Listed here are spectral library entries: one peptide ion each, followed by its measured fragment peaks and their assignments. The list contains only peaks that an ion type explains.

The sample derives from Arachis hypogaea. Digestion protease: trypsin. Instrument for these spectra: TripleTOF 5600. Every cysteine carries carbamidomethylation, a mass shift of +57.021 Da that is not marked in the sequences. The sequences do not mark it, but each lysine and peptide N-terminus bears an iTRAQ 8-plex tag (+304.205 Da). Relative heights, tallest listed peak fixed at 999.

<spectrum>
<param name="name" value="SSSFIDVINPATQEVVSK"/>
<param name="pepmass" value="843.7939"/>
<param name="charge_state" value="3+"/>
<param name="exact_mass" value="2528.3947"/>
<mzs>270.147 359.156 392.247 398.207 451.315 538.325 538.351 566.323 637.428 695.371 713.383 736.497 826.466 865.542 941.475 1012.566 1040.549 1153.653 1267.681</mzs>
<intensities>191 174 363 240 391 263 740 188 421 261 509 247 332 333 999 205 996 320 739</intensities>
<assignment>"internal PAT" "internal TQE" "b1" "internal PATQ" "y1" "a3" "y2" "b3" "y3" "b4-H2O" "b4" "y4" "b5" "y5" "b6" "a7" "b7" "b8" "b9"</assignment>
</spectrum>
P(correct): 0.99

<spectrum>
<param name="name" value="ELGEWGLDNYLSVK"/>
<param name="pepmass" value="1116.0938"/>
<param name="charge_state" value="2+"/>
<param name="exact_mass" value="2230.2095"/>
<mzs>434.253 451.311 547.347 550.394 604.349 637.428 733.394 750.494 891.488 919.481 976.495 1027.585 1089.589 1204.626 1312.728 1318.676 1481.710 1481.758 1498.794 2231.190</mzs>
<intensities>91 82 17 13 15 22 53 11 11 18 19 21 16 22 19 11 20 11 15 999</intensities>
<assignment>"b1" "y1" "b2" "y2" "b3" "y3" "b4" "y4" "a5" "b5" "b6" "y6" "b7" "b8" "y9" "b9" "b10" "y10-NH3" "y10" "precursor"</assignment>
</spectrum>
P(correct): 0.99